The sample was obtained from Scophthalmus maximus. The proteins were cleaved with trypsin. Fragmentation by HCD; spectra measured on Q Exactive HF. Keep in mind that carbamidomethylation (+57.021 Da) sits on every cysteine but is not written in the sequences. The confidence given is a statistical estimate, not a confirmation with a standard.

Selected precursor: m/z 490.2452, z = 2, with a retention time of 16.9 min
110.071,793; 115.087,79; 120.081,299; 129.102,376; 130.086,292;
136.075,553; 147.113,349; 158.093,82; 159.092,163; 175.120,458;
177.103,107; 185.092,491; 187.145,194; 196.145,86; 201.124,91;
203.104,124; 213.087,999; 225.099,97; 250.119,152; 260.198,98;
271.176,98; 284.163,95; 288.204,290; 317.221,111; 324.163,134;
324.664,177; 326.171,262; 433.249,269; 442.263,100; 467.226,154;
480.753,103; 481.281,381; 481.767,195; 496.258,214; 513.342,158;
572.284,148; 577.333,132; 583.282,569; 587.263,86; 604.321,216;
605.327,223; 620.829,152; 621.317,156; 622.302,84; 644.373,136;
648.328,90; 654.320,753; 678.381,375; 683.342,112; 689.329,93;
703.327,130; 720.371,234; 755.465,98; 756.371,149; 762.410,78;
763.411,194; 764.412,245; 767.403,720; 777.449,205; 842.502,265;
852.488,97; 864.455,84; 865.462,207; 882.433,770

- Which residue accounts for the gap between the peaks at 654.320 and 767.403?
  The residue matching the gap of 113.083 is leucine or isoleucine (L/I), residue mass 113.084.

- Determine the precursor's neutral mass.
  M = (m/z − 1.00728) × 2 = 978.476 Da.

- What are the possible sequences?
  PDLASSSFR
Match confidence: 0.99
Other possibilities: none

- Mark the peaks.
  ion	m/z
b2	213.087
y8	882.433
y6	654.320
y7	767.403
y5	583.282
a2	185.092
y1	175.120
immonium F	120.081
b3	326.171
y4	496.258
y1-NH3	158.093

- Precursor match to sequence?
  Computed m/z 490.2458, giving -1.2 ppm error.

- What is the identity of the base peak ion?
  The peak at m/z 213.087 is assigned to b2, which represents the first 2 residues (PD), charge 1+.

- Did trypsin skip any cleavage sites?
  Missed sites: 0.

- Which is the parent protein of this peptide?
  Desmoplakin-like (F2P81_000545, A0A6A4TXT8), residues 95 to 103; the same sequence is also encoded elsewhere (other genes: 2).